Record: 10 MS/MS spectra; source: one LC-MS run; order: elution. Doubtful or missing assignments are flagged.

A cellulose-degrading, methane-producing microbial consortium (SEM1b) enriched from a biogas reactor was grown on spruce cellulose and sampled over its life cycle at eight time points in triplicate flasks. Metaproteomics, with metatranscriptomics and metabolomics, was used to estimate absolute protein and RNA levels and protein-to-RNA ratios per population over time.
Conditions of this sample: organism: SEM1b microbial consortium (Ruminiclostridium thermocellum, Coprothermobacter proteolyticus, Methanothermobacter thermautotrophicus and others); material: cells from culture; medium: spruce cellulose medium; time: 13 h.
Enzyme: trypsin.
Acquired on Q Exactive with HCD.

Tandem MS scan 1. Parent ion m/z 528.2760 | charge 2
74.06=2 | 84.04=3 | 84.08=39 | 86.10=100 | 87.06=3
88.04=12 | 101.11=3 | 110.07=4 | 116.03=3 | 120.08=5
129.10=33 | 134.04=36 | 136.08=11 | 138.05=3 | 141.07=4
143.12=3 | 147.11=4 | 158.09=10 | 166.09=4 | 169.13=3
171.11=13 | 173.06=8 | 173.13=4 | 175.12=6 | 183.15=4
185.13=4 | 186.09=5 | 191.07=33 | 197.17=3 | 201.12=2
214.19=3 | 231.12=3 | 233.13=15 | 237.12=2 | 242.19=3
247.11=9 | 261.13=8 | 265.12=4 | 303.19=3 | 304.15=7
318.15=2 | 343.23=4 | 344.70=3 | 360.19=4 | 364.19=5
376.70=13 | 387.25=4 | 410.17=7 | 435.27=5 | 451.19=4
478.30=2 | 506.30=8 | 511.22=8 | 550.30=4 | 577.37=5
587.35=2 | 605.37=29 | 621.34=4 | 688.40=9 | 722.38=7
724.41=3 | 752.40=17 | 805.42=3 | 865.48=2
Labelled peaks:
y1 +D	134.04
y2 +G	191.07
y3 +I	304.15
y4 +M(ox)	451.19
b2 +KI	242.19
b3 +T	343.23
b4 +Y	506.30
b5 +V	605.37
b5^2	303.19
b6 +M(ox)	752.40
b6^2	376.70
b7 +I	865.48
y1-18	116.03
y2-18	173.06
b5-18	587.35
b6-64	688.40
a1	101.11
a2	214.19
a4	478.30
a5	577.37
a6	724.41
internal IG-28	143.12
internal IG	171.11
internal M(ox)I-28	233.13
internal TY-28	237.12
internal VM(ox)	247.11
internal M(ox)I	261.13
internal TY	265.12
internal M(ox)IG	318.15
internal VM(ox)I	360.19
internal TYV	364.19
internal YVM(ox)	410.17
internal TYVM(ox)	511.22
imm(T)	74.06
imm(K-17)	84.08
imm(L/I)	86.10
imm(D)	88.04
imm(Y)	136.08
Call: KITYVM(ox)IGD
Posterior probability: 0.99
Close rivals: none found

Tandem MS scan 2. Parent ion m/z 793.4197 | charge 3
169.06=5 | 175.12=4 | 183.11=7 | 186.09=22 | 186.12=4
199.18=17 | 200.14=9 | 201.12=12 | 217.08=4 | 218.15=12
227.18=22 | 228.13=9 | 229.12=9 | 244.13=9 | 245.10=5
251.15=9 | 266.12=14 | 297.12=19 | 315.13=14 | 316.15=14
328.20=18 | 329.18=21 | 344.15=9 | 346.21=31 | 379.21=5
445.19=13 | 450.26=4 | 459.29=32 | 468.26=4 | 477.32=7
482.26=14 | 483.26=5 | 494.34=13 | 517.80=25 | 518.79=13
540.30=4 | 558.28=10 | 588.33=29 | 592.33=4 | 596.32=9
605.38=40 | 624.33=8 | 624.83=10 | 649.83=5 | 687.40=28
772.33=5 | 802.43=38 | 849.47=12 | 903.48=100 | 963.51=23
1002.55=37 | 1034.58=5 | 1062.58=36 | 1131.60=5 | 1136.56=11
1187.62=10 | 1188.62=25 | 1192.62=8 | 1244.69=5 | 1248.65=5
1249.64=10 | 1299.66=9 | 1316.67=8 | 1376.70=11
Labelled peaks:
y2 +AK	218.15
y3 +Q	346.21
y4 +I	459.29
y5 +E	588.33
y6 +V	687.40
y7 +D	802.43
y8 +T	903.48
y9 +V	1002.55
y10 +Q(deam)	1131.60
y11 +G	1188.62
y12 +Q	1316.67
b2 +IL	227.18
b4 +LH	477.32
b5 +Q	605.38
b7 +PM(ox)	849.47
b9 +GG	963.51
b9^2	482.26
b10 +V	1062.58
b12^2 +QG	624.33
b13 +Q(deam)	1376.70
y2-18	200.14
y2-17	201.12
y3-18	328.20
y3-17	329.18
y12-18^2	649.83
a2	199.18
a10	1034.58
internal QG	186.09
internal TD	217.08
internal VQ	228.13
internal Q(deam)V	229.12
internal PM(ox)	245.10
internal LH	251.15
internal HQ	266.12
internal QGQ(deam)	315.13
internal VTD	316.15
internal DVE	344.15
internal LHQ	379.21
internal Q(deam)VTD	445.19
b12^2 M+1	624.83
Call: ILLHQPM(ox)GGVQGQ(deam)VTDVEIQAK
Posterior probability: 0.75
Close rivals: ILLHQPM(ox)GGVQ(deam)GQVTDVEIQAK, probability 0.20
The fragments leave the site open.

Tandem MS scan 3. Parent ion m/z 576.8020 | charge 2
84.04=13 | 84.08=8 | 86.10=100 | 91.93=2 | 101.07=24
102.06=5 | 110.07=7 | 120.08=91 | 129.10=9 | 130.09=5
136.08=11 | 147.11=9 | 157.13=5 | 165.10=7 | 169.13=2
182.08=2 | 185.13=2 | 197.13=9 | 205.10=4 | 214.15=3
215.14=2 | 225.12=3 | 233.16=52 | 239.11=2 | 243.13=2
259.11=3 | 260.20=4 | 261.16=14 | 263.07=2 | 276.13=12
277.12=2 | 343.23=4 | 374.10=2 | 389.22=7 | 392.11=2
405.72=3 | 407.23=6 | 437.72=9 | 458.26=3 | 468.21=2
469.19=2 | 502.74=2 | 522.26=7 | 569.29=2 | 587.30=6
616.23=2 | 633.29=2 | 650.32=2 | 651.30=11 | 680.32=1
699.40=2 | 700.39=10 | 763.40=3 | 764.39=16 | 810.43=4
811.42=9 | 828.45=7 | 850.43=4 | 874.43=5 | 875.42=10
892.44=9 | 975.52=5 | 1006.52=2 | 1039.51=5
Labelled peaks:
y1 +K	147.11
y2 +L	260.20
y3 +M(ox)	407.23
y4 +N(deam)	522.26
y5 +E	651.30
y6 +L	764.39
y7 +Q	892.44
y8 +F	1039.51
b2 +IF	261.16
b3 +Q	389.22
y1-18	129.10
y1-17	130.09
y3-64	343.23
y4-64	458.26
y5-64	587.30
y5-18	633.29
y6-64	700.39
y7-64	828.45
y7-18	874.43
y7-17	875.42
y7-18^2	437.72
y8-64	975.52
a2	233.16
internal LE-28	215.14
internal LE-18	225.12
internal LE	243.13
internal N(deam)M(ox)	263.07
internal FQ	276.13
internal EN(deam)M(ox)-18	374.10
internal EN(deam)M(ox)	392.11
imm(E-18)	84.04
imm(K-17)	84.08
imm(L/I)	86.10
imm(Q)	101.07
imm(E)	102.06
imm(F)	120.08
Call: IFQLEN(deam)M(ox)LK
Posterior probability: 0.99
Close rivals: none found

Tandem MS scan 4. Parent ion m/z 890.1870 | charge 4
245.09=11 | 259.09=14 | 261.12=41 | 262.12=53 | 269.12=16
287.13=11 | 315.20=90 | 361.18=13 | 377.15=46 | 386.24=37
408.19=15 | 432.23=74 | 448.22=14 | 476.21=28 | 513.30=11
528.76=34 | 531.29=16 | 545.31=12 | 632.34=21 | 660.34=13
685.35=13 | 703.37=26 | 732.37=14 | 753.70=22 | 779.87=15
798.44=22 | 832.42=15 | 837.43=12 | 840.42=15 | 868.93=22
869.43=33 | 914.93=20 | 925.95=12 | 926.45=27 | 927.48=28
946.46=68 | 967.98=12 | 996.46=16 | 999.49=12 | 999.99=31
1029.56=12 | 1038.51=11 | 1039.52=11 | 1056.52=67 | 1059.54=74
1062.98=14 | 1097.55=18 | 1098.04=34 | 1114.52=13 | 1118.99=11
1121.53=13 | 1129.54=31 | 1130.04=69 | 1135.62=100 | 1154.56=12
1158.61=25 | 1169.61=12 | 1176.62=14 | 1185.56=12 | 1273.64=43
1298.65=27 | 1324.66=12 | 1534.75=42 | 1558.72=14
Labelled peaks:
y3 +PAK	315.20
y4 +A	386.24
y10	1029.56
y11 +F	1176.62
y16^2	840.42
y17^2 +G	868.93
y18^2 +N	925.95
y19^2 +F	999.49
y21^2 +PY	1129.54
b5	513.30
b7 +N(deam)G	685.35
b8 +L	798.44
b9 +E	927.48
b10 +E	1056.52
b10^2	528.76
b11 +L	1169.61
b12 +E	1298.65
y11-18	1158.61
y14-18^2	732.37
y21-64^2	1097.55
y22-17^2	1185.56
b10-18	1038.51
internal NGP	269.12
internal PYF	408.19
y17^2 M+1	869.43
y18^2 M+1	926.45
y19^2 M+1	999.99
y21-64^2 M+1	1098.04
y21^2 M+1	1130.04
Call: LAAKEN(deam)GLEELEPYFNGPTSM(ox)AFSDKDVVAPAK isolated at M+2
Posterior probability: 0.90
Close rivals: none found

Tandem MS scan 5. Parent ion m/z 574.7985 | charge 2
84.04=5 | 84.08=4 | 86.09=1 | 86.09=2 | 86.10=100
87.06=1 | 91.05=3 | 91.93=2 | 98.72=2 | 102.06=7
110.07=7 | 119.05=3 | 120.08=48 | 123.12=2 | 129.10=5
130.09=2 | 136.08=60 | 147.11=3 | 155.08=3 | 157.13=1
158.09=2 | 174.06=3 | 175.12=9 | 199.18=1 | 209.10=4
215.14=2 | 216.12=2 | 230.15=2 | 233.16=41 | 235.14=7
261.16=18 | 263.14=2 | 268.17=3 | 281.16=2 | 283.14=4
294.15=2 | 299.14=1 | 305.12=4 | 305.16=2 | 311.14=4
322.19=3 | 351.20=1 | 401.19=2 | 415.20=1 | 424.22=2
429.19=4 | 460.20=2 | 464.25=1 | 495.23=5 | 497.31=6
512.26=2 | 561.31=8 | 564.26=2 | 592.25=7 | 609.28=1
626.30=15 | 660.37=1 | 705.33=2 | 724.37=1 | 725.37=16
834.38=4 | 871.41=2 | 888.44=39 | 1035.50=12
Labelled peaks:
y1 +R	175.12
y2 +F	322.19
y3 +W(kyn)	512.26
y4 +N	626.30
y5 +V	725.37
y6 +Y	888.44
y7 +F	1035.50
b2 +IF	261.16
b3 +Y	424.22
y1-17	158.09
y2-17	305.16
y3-17	495.23
y4-17	609.28
y6-17	871.41
a2	233.16
internal YV-28	235.14
internal YV	263.14
internal FY-28	283.14
internal NW(kyn)	305.12
internal FY	311.14
imm(L/I)	86.10
imm(N)	87.06
imm(F)	120.08
imm(Y)	136.08
Call: IFYVNW(kyn)FR
Posterior probability: 0.90
Close rivals: none found

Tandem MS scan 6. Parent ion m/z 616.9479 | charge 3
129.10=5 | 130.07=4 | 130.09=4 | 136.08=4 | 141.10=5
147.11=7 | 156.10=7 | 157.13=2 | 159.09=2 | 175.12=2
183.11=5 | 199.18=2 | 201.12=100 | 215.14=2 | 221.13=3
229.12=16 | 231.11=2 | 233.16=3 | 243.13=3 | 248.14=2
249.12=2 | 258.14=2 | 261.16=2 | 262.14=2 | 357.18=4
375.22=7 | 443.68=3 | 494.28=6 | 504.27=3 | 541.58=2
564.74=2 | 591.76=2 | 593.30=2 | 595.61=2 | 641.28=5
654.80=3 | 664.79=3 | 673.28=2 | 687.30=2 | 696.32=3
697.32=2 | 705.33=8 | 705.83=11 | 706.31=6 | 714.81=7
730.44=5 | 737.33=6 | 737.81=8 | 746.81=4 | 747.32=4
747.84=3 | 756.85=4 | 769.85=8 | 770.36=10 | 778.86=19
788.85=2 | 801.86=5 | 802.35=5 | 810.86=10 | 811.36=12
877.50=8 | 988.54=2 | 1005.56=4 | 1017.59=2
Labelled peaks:
y1 +K	147.11
y3 +VE	375.22
y5 +AM(ox)	593.30
y12^2	737.33
y13^2 +F	810.86
b2 +DI	229.12
y1-18	129.10
y1-17	130.09
y2-18	258.14
y12-64^2	705.33
y13-64^2	778.86
y13-18^2	801.86
y13-17^2	802.35
a2	201.12
precursor-64^3	595.61
internal TL	215.14
internal FT-28	221.13
internal FT-18	231.11
internal IF-28	233.16
internal EL	243.13
internal FT	249.12
internal IF	261.16
y12-64^2 M+1	705.83
y13^2 M+1	811.36
Call: DIFTLEELEQAM(ox)VEK + a calcium ion in place of two protons (+37.947 Da) (site open)
Posterior probability: 0.40
Close rivals: none found

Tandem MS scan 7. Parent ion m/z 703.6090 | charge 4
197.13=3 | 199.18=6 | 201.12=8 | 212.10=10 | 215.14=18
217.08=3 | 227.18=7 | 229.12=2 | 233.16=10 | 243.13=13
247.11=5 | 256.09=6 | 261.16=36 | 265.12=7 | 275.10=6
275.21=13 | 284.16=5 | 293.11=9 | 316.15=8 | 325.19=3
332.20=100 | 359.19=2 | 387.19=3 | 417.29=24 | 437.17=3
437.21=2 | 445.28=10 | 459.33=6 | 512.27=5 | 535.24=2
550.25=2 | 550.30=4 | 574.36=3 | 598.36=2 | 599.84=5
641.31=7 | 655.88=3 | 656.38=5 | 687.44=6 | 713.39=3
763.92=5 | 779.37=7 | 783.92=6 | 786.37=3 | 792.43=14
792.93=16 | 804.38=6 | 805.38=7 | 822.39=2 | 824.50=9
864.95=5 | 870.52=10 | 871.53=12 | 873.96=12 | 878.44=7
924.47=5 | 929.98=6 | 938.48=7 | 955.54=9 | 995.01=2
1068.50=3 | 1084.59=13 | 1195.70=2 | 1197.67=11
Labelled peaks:
y2 +KK	275.21
y4 +AI	459.33
y5 +D	574.36
y6 +I	687.44
y7 +H	824.50
y8 +M	955.54
y9 +E	1084.59
y10 +L	1197.67
y11^2 +I	655.88
y12^2 +D	713.39
y13^2 +T	763.92
y14^2 +G	792.43
y15^2 +Y	873.96
y16^2 +E	938.48
b2 +TI	215.14
b7	822.39
y14-17^2	783.92
y15-18^2	864.95
b2-18	197.13
b3-18	284.16
b5-18	512.27
b7-18	804.38
internal SVE	316.15
internal GTDI	387.19
internal YGTD	437.17
internal HIDA	437.21
internal EYEL	535.24
y11^2 M+1	656.38
y14^2 M+1	792.93
b7-18 M+1	805.38
Call: TISVEYELEYGTDILEMHIDAIKK isolated at M+1
Posterior probability: 0.99
Close rivals: none found

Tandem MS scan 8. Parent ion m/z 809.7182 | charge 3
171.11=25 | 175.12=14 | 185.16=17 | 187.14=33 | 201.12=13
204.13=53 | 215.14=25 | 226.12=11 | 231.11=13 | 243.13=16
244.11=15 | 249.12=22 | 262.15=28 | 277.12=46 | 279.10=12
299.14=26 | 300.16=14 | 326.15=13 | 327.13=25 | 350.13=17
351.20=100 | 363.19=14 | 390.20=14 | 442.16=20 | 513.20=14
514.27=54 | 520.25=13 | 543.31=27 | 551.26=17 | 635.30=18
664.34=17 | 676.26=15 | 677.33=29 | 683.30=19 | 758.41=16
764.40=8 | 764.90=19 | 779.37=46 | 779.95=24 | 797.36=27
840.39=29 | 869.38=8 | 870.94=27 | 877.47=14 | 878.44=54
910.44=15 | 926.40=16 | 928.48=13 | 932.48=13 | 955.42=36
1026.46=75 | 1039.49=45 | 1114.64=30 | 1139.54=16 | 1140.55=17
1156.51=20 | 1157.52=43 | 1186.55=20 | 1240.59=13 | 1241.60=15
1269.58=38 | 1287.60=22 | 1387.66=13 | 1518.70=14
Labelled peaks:
y2 +GK	204.13
y3 +F	351.20
y4 +Y	514.27
y5 +Y	677.33
y6 +Y	840.39
y7 +D	955.42
y8 +A	1026.46
y9 +I	1139.54
y10 +T	1240.59
y11 +F	1387.66
b2 +IG	171.11
b7	797.36
b8 +L	910.44
b9 +E	1039.49
b9^2	520.25
b10 +F	1186.55
b11 +T	1287.60
y4-17^2	249.12
b11-18	1269.58
b11-18^2	635.30
internal TI-28	187.14
internal TI	215.14
internal LE	243.13
internal GW	244.11
internal EF	277.12
internal DY	279.10
internal YY-28	299.14
internal IAD	300.16
internal TSH	326.15
internal YY	327.13
internal ADY	350.13
internal LEF	390.20
internal DYY	442.16
internal ADYY	513.20
y9 M+1	1140.55
y10 M+1	1241.60
Call: IGWDTSHLEFTIADYYYFGK isolated at M+1
Posterior probability: 0.99
Close rivals: none found

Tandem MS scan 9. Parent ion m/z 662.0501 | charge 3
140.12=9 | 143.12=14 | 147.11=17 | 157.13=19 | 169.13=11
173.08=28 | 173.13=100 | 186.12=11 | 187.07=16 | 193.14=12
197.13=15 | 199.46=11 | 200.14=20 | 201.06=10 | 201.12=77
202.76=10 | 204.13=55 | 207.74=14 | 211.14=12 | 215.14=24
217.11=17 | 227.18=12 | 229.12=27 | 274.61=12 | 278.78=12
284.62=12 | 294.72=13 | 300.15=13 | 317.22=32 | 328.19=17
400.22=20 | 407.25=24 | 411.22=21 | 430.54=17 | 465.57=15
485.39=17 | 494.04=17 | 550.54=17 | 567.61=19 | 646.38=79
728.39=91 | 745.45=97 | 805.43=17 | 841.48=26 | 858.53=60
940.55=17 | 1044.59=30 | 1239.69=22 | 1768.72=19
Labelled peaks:
y1 +K	147.11
y2 +G	204.13
y3 +L	317.22
y6 +DIT	646.38
y7 +V	745.45
y8 +L	858.53
y10 +GE	1044.59
b2 +SL	201.12
b6	728.39
b7 +I	841.48
b8 +V	940.55
b11 +GEL	1239.69
y2-18	186.12
b4-17	411.22
a2	173.13
internal GE	187.07
internal IT-18	197.13
internal IT	215.14
internal DI	229.12
internal GEL	300.15
internal DIV	328.19
internal VK(cam)D	400.22
Call: SLQVK(cam)DIVGELVDITLGK
Posterior probability: 0.70
Close rivals: none found

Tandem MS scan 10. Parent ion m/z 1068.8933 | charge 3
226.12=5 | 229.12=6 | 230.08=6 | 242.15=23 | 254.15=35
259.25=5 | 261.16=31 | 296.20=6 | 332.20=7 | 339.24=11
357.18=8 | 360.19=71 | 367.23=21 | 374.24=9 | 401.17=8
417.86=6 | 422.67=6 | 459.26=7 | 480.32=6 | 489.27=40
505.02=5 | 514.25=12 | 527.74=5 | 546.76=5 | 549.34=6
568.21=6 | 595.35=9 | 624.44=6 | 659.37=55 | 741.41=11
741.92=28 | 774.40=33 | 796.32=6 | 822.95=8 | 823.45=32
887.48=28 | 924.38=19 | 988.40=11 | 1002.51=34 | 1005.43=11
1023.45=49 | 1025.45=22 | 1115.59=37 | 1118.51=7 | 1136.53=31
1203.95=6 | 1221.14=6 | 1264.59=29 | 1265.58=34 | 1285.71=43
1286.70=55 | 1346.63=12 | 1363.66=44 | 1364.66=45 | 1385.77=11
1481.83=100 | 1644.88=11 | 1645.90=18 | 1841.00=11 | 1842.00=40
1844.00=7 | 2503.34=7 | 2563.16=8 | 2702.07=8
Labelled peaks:
y2 +NK	261.16
y3 +I	374.24
y4 +D	489.27
y6 +GI	659.37
y7 +D	774.40
y8 +I	887.48
y9 +D	1002.51
y10 +L	1115.59
y12 +GL	1285.71
y14 +PV	1481.83
y14^2	741.41
y15 +Y	1644.88
y15^2	822.95
y17 +PV	1841.00
b3 +GLA	242.15
b4 +D	357.18
b7 +YM(ox)E	796.32
b8 +Q	924.38
b9 +V	1023.45
b10 +L	1136.53
b11 +Q	1264.59
b12 +V	1363.66
b9-18	1005.43
b10-18	1118.51
b12-17	1346.63
internal LD	229.12
internal PVG	254.15
internal VPV	296.20
internal PVY	360.19
internal PVGL	367.23
internal DIDG	401.17
internal VPVY	459.26
internal PVGLL	480.32
internal YM(ox)EQ	568.21
internal PVGLLD	595.35
y14^2 M+1	741.92
y15^2 M+1	823.45
b11 M+1	1265.58
y12 M+1	1286.70
b12 M+1	1364.66
y17 M+1	1842.00
Call: GLADYM(ox)EQVLQVPVYPVGLLDIDGIDINK isolated at M+1
Posterior probability: 0.99
Close rivals: none found